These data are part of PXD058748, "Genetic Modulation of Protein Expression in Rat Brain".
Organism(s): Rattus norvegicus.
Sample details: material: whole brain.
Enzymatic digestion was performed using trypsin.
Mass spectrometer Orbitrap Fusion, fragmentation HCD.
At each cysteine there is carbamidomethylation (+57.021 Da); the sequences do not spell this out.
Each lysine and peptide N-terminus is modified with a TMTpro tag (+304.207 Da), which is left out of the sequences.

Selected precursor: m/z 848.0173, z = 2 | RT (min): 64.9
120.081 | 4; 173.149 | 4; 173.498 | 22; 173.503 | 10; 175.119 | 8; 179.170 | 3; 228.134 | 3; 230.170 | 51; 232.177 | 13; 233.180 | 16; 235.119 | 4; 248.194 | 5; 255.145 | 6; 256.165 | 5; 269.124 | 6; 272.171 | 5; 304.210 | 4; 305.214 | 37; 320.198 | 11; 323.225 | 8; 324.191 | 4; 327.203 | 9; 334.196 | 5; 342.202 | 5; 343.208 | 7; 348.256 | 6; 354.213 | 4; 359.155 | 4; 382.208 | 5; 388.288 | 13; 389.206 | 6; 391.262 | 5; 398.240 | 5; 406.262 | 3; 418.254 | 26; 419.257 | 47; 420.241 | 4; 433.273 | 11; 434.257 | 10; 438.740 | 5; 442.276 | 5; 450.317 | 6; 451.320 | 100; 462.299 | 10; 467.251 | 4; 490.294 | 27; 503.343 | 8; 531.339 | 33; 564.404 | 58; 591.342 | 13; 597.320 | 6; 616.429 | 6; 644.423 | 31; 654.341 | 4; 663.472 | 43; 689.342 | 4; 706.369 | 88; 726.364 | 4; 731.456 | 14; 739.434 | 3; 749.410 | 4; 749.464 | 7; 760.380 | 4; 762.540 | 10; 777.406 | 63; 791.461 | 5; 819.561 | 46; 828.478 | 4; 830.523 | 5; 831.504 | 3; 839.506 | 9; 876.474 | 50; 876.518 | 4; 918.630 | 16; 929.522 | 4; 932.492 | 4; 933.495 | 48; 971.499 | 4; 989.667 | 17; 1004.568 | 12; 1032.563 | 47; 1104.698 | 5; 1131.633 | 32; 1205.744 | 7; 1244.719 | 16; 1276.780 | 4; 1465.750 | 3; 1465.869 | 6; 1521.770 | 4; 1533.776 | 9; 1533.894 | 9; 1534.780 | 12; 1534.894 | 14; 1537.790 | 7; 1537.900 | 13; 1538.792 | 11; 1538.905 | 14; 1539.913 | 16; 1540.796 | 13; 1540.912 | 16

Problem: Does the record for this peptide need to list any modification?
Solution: No, there is none to report.

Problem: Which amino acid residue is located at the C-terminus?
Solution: Lysine, written K.

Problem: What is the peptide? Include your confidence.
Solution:
  NATDAVGVVLK | 0.99

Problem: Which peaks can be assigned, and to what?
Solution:
  228.134 internal-AVG
  256.165 internal-VGV
  305.214 intact tag
  327.203 internal-AVGV
  359.155 internal-ATDA
  391.262 a1+
  419.257 b1+
  451.320 y1+
  462.299 a2+
  490.294 b2+
  564.404 y2+
  591.342 b3+
  663.472 y3+
  689.342 b4-NH3+
  706.369 b4+
  749.410 a5+
  760.380 b5-NH3+
  762.540 y4+
  777.406 b5+
  819.561 y5+
  839.506 precursor-NH3++
  876.474 b6+
  918.630 y6+
  933.495 b7+
  989.667 y7+
  1004.568 a8+
  1032.563 b8+
  1104.698 y8+
  1131.633 b9+
  1205.744 y9+
  1244.719 b10+
  1276.780 y10+

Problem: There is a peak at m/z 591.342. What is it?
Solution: m/z 591.342 is b3+: the first 3 residues (NAT), charge 1+.

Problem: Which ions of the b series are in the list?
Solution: b1, b2, b3, b4, b5, b6, b7, b8, b9 and b10.